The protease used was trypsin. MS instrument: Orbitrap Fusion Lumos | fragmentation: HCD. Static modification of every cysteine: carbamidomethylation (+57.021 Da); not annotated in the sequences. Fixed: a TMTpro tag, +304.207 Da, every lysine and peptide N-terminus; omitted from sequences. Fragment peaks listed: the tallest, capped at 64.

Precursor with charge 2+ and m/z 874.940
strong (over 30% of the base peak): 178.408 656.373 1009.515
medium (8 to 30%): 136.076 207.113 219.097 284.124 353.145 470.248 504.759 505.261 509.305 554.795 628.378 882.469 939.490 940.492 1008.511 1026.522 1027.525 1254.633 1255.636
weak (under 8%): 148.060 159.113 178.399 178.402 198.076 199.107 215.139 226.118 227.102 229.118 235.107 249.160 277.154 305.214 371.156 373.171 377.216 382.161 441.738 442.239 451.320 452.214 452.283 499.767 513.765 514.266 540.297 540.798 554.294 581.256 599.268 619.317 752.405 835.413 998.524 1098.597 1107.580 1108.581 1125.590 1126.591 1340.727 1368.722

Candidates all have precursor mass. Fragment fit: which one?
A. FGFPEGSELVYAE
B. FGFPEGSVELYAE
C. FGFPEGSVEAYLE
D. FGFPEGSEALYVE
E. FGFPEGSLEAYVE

B fits best. Matching b and y ions: 9 for A, 11 for B, 9 for C, 7 for D and 7 for E.

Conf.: confident
Peak identities:
  148.060 y1
  219.097 y2
  382.161 y3
  452.283 b1
  509.305 b2
  656.373 b3
  882.469 b5
  939.490 b6
  1026.522 b7
  1125.590 b8
  1254.633 b9
  1008.511 b7-H2O
  1107.580 b8-H2O
  628.378 a3
  998.524 a7
  284.124 internal PEG
  371.156 internal PEGS
  373.171 internal EGSV
  599.268 internal PEGSVE
  136.076 imm. Y
  305.214 tag ion
  940.492 b6 13C
  1009.515 b7-H2O 13C
  1027.525 b7 13C
  1108.581 b8-H2O 13C